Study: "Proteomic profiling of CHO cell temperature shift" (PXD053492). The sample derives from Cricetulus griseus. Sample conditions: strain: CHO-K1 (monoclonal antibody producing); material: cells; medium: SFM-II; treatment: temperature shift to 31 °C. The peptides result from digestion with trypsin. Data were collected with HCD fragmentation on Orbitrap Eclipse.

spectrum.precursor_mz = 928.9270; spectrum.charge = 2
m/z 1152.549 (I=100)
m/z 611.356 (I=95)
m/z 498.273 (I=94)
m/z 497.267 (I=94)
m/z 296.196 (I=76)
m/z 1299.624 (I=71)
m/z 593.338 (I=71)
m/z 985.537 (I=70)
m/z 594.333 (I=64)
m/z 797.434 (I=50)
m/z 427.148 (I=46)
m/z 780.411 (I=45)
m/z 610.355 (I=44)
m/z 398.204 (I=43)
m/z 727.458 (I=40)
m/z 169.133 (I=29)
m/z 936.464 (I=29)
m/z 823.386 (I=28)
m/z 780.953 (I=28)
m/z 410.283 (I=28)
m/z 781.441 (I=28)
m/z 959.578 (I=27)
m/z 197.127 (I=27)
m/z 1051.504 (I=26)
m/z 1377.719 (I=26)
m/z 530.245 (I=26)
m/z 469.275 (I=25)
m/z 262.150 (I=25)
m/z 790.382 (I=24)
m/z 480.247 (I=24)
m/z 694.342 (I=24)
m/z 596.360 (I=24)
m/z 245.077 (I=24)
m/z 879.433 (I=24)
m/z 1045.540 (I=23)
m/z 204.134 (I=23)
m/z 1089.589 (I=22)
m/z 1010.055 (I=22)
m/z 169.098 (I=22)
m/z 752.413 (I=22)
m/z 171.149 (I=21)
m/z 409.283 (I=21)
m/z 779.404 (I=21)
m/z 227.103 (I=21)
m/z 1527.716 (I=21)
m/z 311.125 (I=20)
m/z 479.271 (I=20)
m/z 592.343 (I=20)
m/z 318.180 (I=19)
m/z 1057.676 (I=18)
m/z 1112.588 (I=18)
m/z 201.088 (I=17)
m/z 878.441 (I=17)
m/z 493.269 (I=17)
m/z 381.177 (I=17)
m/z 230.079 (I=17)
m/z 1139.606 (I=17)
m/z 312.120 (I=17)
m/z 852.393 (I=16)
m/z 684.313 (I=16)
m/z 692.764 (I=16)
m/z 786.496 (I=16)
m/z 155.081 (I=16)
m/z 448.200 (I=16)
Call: EAEDLFTDLENTFQGK
Confidence: 0.99
Next best: none in contention
Molecular formula: C81H121N19O31
Mass error: -4.4 ppm
Intensity explained: 20%
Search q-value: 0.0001
From protein: Gamma-tubulin complex component 3 (Tubgcp3, G3HK64)
Position in protein: 516-531
Observed mass: 1855.839 Da
Order not shown by the fragments: E1-A2, D4-L5, N11-T12, F13-Q14, G15-K16
Fragment assignments: 201.088: b2+, 204.134: y2+, 312.120: b3-H2O+, 427.148: b4-H2O+, 479.271: y4+, 694.342: y6+, 823.386: y7+, 936.464: y8+, 1051.504: y9+, 1152.549: y10+, 1299.624: y11+, 1527.716: y13+